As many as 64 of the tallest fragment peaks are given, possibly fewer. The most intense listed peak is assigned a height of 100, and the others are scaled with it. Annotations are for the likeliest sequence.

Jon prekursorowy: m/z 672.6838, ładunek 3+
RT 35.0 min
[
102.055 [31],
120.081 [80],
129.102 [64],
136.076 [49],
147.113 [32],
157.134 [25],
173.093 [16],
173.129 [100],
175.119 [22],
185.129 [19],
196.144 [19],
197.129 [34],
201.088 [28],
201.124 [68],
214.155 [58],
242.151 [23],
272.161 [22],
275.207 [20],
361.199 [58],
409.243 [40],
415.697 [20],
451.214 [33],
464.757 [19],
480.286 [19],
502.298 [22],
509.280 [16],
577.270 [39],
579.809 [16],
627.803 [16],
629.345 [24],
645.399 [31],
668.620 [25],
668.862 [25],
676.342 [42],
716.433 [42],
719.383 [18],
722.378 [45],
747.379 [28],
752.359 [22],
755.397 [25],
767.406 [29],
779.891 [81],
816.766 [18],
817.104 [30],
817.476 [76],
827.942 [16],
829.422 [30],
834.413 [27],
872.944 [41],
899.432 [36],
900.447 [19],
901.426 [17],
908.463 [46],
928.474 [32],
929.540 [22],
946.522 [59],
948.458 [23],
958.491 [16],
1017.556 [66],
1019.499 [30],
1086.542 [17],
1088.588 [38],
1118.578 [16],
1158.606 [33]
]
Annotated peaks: 175.119 (y1), 502.298 (y4), 929.540 (y8), 1158.606 (y10), 579.809 (y10++), 629.345 (y11++), 722.378 (y13++), 779.891 (y14++), 829.422 (y15++), 872.944 (y16++), 908.463 (y17++), 201.124 (b2), 272.161 (b3), 173.129 (a2), 102.055 (Imm-E)
Best candidate: SLASVDGEVNDAEKVVLDR (0.99)
Elemental formula: C84H142N24O33 | Matched intensity: 28% | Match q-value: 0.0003 | Species: Cellulophaga lytica | Neutral mass: 2015.030 Da

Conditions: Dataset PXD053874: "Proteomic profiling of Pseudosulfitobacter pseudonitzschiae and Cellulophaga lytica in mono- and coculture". Species in the dataset: Cellulophaga lytica and Pseudosulfitobacter pseudonitzschiae. Recorded for this sample: material: cells from agar colonies; medium: RMAR agar (1.2% agar). The peptides come from proteins digested with trypsin. Mass spectrometer Orbitrap Exploris 480, fragmentation HCD.